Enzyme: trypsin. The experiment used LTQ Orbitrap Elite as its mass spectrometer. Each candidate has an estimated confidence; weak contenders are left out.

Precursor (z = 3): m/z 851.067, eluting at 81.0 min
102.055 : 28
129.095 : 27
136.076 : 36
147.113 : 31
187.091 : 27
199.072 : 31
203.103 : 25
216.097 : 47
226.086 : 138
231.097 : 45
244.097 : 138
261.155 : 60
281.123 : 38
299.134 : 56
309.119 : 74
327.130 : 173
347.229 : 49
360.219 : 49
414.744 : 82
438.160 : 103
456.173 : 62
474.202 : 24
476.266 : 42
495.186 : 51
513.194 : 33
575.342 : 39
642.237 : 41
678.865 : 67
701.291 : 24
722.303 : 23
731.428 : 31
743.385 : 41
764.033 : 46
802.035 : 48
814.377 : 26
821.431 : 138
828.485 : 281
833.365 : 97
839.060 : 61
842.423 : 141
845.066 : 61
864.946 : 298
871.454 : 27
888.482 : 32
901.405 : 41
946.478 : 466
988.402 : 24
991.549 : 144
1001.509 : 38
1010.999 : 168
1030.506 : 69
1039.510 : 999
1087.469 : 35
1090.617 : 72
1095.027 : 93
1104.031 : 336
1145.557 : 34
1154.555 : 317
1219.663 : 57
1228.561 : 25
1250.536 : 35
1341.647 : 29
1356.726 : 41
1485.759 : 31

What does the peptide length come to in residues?
23 residues in total.

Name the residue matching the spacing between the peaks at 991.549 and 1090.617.
The gap is 99.068, which matches valine (V), residue mass 99.068.

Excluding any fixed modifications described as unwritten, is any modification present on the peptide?
None.

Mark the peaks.
102.055 a1
136.076 imm(Y)
147.113 y1
203.103 internal-TE-CO
216.097 a2
226.086 b2-H2O
231.097 internal-TE
244.097 b2
327.130 b3-H2O
347.229 y3
414.744 y8++
456.173 b4-H2O
513.194 b5-H2O
575.342 y5
642.237 b6-H2O
678.865 y12++
731.428 y7
743.385 y13++
821.431 y15++
828.485 y8
845.066 precursor-H2O+++
864.946 y16++
946.478 y17++
991.549 y9
1010.999 y18++
1030.506 y19-H2O++
1039.510 y19++
1090.617 y10
1095.027 y20-H2O++
1104.031 y20++
1145.557 y21-H2O++
1154.555 y21++
1219.663 y11
1356.726 y12
1485.759 y13

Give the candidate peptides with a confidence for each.
ENTEGEYSGVEHEVYPGVVESIK
Probability correct: 99%